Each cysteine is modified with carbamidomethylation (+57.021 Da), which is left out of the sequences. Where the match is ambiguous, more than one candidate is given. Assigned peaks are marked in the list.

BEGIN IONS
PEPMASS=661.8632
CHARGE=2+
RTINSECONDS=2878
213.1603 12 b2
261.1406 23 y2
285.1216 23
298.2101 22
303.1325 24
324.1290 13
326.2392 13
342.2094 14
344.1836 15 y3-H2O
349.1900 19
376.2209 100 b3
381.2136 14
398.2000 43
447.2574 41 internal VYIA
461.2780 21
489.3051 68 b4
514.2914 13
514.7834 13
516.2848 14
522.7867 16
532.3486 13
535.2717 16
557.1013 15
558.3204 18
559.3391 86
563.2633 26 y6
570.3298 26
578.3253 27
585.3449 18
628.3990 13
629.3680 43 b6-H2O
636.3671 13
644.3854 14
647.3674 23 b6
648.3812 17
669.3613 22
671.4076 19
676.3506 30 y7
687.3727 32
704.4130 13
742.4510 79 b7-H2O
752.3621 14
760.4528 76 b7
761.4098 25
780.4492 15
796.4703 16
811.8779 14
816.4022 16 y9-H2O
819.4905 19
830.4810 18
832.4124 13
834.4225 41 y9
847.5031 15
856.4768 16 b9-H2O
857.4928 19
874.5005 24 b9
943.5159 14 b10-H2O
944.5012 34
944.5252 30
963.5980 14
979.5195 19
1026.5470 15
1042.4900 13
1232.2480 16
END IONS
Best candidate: IVYIASLGGSTLE
Chance of being right: 99%
PTMs: none
Elemental formula: C60H99N13O20
Calculated mass: 1321.7129 Da
Precursor mass error: -0.8 ppm
Explained intensity: 41%
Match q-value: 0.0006
From protein: NAD(P)H quinone oxidoreductase, PIG3 family (CCNA_03402, A0A0H3CBI0)
Taxon: Caulobacter vibrioides
Observed mass: 1321.712 Da

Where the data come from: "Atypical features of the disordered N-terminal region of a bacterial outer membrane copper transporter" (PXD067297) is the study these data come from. In terms of species, the sample is from Caulobacter vibrioides NA1000. Proteolysis was carried out with trypsin. The peptides were measured on timsTOF Pro.